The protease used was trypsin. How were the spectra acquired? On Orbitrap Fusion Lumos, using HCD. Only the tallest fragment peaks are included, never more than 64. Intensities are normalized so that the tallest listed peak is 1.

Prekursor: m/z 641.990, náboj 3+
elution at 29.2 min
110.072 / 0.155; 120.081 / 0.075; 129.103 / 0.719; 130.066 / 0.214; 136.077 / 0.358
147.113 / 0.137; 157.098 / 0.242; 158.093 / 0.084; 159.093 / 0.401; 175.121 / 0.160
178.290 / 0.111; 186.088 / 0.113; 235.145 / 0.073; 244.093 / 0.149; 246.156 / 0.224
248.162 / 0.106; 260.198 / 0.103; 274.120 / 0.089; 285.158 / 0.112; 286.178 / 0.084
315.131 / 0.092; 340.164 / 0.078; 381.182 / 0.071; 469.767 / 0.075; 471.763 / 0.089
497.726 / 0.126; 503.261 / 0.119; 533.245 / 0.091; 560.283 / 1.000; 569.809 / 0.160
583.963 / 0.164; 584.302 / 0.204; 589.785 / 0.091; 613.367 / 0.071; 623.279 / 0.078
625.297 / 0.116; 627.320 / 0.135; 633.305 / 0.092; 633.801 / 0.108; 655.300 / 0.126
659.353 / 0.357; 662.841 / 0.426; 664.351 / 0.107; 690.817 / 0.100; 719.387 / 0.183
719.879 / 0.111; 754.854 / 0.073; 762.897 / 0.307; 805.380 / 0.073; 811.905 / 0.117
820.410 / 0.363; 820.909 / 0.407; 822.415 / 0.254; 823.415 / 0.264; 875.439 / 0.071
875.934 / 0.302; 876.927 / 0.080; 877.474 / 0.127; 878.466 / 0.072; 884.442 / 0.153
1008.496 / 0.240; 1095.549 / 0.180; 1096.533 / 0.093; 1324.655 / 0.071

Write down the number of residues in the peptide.
A total of 18 residues.

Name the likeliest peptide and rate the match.
GVQDSIADAEQRGEHAIK (confidence 0.99)

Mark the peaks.
- 129.103: a2
- 662.841: y12++
- 820.909: y15++ isotope
- 820.410: y15++
- 762.897: y14++
- 875.934: y16-NH3++
- 157.098: b2
- 719.387: y13++
- 569.809: y10++
- 110.072: H immonium
- 884.442: y16++
- 147.113: y1
- 627.320: y11++
- 811.905: y15-NH3++
- 285.158: b3
- 260.198: y2
- 469.767: y8++
- 875.439: y16-H2O++
- 1324.655: y12

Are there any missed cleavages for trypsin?
The number of missed sites is 1: after R12.

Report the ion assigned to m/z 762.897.
At m/z 762.897: y14++, corresponding to the last 14 residues (SIADAEQRGEHAIK), charge 2+.